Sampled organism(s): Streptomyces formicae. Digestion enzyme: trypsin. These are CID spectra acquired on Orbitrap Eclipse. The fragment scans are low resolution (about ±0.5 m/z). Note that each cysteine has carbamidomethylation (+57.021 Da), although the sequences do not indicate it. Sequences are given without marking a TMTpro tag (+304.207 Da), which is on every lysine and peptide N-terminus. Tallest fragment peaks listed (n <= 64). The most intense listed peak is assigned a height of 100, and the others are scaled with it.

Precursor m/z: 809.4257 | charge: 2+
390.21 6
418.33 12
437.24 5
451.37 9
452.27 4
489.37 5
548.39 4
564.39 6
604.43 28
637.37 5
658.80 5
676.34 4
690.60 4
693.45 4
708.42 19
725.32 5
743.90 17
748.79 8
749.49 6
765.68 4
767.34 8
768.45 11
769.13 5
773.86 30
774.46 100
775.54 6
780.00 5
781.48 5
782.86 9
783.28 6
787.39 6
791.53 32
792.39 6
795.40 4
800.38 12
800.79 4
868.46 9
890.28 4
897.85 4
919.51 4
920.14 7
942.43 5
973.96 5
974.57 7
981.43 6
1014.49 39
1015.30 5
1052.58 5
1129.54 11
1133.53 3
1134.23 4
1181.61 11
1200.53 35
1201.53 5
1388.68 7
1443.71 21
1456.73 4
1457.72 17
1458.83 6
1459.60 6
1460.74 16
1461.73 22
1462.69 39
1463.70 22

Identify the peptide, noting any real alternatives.
- IADYTLAEFDR | 99%

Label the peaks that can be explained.
390.21 a1
418.33 b1
437.24 y3
489.37 b2
604.43 b3
637.37 y5
749.49 b4-18
767.34 b4
800.38 p-18(2+)
868.46 b5
981.43 b6
1014.49 y8
1015.30 y8 iso1
1052.58 b7
1129.54 y9
1181.61 b8
1200.53 y10
1201.53 y10 iso1
1443.71 b10

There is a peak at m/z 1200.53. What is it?
You are looking at y10 at m/z 1200.53, which corresponds to the last 10 residues (ADYTLAEFDR), charge 1+.